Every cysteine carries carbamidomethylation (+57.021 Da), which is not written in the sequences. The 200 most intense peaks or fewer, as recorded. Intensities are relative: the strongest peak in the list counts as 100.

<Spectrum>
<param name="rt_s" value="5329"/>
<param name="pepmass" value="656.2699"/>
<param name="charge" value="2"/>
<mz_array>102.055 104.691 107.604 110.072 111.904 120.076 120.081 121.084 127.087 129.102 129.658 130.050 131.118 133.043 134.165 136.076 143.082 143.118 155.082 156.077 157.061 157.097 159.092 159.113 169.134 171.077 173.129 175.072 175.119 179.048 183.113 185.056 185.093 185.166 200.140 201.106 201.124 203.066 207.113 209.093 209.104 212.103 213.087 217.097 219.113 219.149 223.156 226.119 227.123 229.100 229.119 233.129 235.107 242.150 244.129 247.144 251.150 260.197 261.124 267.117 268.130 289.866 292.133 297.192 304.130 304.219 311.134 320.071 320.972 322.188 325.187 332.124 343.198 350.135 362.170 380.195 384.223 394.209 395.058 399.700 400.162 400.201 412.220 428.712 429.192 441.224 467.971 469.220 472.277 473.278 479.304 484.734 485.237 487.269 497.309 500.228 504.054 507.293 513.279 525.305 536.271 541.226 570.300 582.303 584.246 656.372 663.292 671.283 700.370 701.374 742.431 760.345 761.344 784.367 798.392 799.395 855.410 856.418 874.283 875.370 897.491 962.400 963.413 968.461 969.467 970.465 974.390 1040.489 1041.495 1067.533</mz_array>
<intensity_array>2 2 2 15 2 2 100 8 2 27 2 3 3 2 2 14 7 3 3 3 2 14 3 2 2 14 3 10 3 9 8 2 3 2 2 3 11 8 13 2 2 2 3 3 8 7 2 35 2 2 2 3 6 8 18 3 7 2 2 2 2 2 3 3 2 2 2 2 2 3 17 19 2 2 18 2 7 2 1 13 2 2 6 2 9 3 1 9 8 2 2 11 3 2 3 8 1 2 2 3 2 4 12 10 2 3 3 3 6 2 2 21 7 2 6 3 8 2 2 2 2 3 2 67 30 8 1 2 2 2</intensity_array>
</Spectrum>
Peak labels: y1 179.048 | y2 292.133 | y3 429.192 | y4 500.228 | y5 663.292 | y6 760.345 | y7 875.370 | y8 962.400 | b2 203.066 | b3 350.135 | b2-H2O 185.056 | b3-H2O 332.124 | a2 175.072 | AHI internal 322.188 | PYAH internal 469.220 | PYAHI internal 582.303 | Imm-H 110.072 | Imm-F 120.081 | Imm-C(cam) 133.043 | Imm-Y 136.076 | Imm-F isotope 121.084 | y6 isotope 761.344
Peptide: DSFSDPYAHIC
Probability: 0.99
Molecular formula: C57H78N14O20S | Calculated mass: 1310.5238 Da | Cleavages seen: 9 of 10 | Protein: Myoferlin (MYOF, Q9NZM1) | Residues: 1157-1167 | Order not shown by the fragments: D1-S2

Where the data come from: Sample: Homo sapiens. Label-free quantitative proteomics of microvessels isolated from human brain samples to measure drug-metabolizing enzymes, transporters and other proteins for use in physiologically based pharmacokinetic models. The samples are individual donor brains. Sample conditions: material: brain microvessels; extract: tryptic peptides (FASP). Digestion protease: trypsin. The fragmentation method was HCD, and the measurements were made on Q Exactive HF.